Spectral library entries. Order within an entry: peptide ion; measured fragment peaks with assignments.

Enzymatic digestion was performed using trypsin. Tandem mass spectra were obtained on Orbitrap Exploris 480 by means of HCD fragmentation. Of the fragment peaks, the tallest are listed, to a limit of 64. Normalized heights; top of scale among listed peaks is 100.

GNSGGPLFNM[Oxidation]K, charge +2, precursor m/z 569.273
(101.071,16) (102.055,15) (104.053,16)[immonium M] (110.071,60) (120.081,49)[immonium F] (127.050,19) (129.102,100)[y1-H2O+] (130.086,23)[y1-NH3+]
(131.118,23) (136.076,58) (147.113,55)[y1+] (155.046,17)[b2-NH3+] (159.076,15) (172.072,35)[b2+] (175.119,30) (185.128,13)
(187.144,27) (202.082,14)[internal SGG] (215.138,14) (237.133,13) (242.150,22) (249.098,18) (251.119,15) (267.109,21)
(276.136,16)[y2-H2O+] (351.203,26)[y6-CH4SO++] (383.201,19)[y6++] (395.208,20) (408.193,28)[y3+] (430.242,34) (435.186,13) (457.279,13)
(499.299,19) (505.243,13) (512.250,15) (534.245,16) (536.811,22) (542.367,17) (551.279,13) (552.241,29)
(552.342,14) (555.259,37)[y4+] (560.297,13) (600.342,21) (605.264,15) (624.284,16) (633.317,14) (676.301,20)
(695.329,21) (758.420,14)[y7-CH4SO+] (765.395,30)[y6+] (815.439,14)[y8-CH4SO+] (822.430,27) (823.381,27) (850.430,17) (857.381,19)
(858.382,19) (879.438,33)[y8+] (880.423,16) (905.479,14) (923.444,13) (966.472,24)[y9+] (990.511,16) (1023.468,15)
Conf.: 0.99

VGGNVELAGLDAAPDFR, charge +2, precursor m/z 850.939
(120.081,16)[immonium F] (129.102,20)[a2+] (136.076,13) (147.112,20) (173.128,10) (175.119,14)[y1+] (201.123,37) (213.160,11)
(229.092,9)[internal GGN] (246.155,13) (260.196,34) (276.135,15) (283.139,11) (300.166,18)[a4+] (314.207,13) (322.187,56)[y2+]
(328.161,43)[b4+] (382.210,22) (392.181,22) (399.236,19)[a5+] (410.205,18)[b5-NH3+] (411.223,21) (423.259,84) (427.230,19)[b5+]
(429.234,83) (440.175,9) (457.200,9) (461.201,23) (479.212,23) (511.247,10) (534.267,40)[y4+] (538.286,56)
(539.244,13)[b6-NH3+] (546.287,9) (547.268,15) (556.272,16)[b6+] (564.302,51) (570.285,11) (574.286,64) (592.297,100)
(605.305,17)[y5+] (624.317,12) (641.333,11) (651.368,52) (652.331,13)[b7-NH3+] (660.358,13) (669.357,11)[b7+] (676.341,31)[y6+]
(677.377,26) (687.370,23) (705.380,55) (723.372,11)[b8-NH3+] (740.395,10)[b8+] (791.369,35)[y7+] (833.484,22) (871.477,10)
(889.401,11) (904.447,15)[y8+] (961.473,98)[y9+] (1032.509,92)[y10+] (1065.411,11) (1145.594,50)[y11+] (1274.635,57)[y12+] (1374.688,11)
Conf.: 0.99